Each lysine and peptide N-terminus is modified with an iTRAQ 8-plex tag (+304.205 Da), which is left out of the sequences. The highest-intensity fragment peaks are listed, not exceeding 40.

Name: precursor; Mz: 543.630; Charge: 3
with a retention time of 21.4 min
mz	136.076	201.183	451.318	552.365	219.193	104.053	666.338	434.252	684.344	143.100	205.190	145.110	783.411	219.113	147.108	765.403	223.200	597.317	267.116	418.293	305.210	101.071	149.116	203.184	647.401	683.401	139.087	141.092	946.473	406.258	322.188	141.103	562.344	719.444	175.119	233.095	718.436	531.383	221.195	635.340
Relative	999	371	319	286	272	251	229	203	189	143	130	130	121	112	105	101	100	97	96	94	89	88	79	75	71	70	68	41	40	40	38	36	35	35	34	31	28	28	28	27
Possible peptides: {"EYSVYMTK": "99%"}
Intensity explained: 57% | Bond coverage: 7 of 7 | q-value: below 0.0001 | Protein's organism: Acanthochromis polyacanthus | Neutral mass: 1627.868 Da
Fragment annotation:
| m/z | ion |
|---|---|
| 451.318 | y1 |
| 552.365 | y2 |
| 683.401 | y3 |
| 434.252 | b1 |
| 597.317 | b2 |
| 684.344 | b3 |
| 783.411 | b4 |
| 946.473 | b5 |
| 666.338 | b3-18 |
| 765.403 | b4-18 |
| 406.258 | a1 |
| 233.095 | internal-MT |
| 104.053 | imm. M |
| 136.076 | imm. Y |
| 305.210 | intact tag |

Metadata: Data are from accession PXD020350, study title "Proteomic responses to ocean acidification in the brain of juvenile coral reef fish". Sample source (organism): Acanthochromis polyacanthus. Sample conditions: material: whole brain; time: juvenile, 5 weeks old; extract: protein, tryptic peptides, SCX fractionated; mixed channels: control and elevated CO2 (short-term, long-term, inter-generational) for sensitive and tolerant parental phenotypes. Proteins were cut into peptides with trypsin. The peptides were measured on Q Exactive HF.